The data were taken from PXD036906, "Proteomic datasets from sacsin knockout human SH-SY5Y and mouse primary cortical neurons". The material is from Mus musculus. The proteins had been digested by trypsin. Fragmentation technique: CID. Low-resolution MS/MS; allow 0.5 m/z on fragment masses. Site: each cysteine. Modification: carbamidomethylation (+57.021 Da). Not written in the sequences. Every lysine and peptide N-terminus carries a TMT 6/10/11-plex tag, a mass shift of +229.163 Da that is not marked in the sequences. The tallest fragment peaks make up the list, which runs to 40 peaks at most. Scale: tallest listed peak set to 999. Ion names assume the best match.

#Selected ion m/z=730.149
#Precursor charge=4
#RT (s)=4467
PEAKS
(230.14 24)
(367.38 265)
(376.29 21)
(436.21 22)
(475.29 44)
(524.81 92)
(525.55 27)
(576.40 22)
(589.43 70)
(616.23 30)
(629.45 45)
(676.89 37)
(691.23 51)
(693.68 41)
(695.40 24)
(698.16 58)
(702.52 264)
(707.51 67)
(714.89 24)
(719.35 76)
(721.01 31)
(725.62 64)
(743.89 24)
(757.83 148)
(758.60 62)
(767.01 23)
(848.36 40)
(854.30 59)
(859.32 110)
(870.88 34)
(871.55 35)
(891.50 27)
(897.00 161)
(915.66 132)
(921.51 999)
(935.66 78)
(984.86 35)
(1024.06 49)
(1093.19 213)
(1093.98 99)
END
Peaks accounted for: 376.29 y1, 367.38 y2^2+, 524.81 y5^2+, 589.43 y6^2+, 702.52 y8^2+, 767.01 y9^2+, 1024.06 y13^2+, 859.32 y17^3+, 616.23 b3, 871.55 b5, 629.45 b8^2+, 870.88 b12^2+, 935.66 b13^2+, 757.83 b10^2+ or y9-18^2+, 1093.19 b16^2+ or y14-18^2+
Potential peptides:
- LCIVRPCEQEPEEVTDKK	0.99
Modified residues: only the fixed ones; Chemical formula: C117[13C]12H216N29[15N]3O39S2; Monoisotopic mass: 2916.5658 Da; Share of listed intensity explained: 40%; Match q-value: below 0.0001; Protein match: CCN family member 3 (Ccn3, Q64299); Location: 240-257; Order taken from the database: C2-I3, V4-R5, P6-E8, P11-E12, V14-D16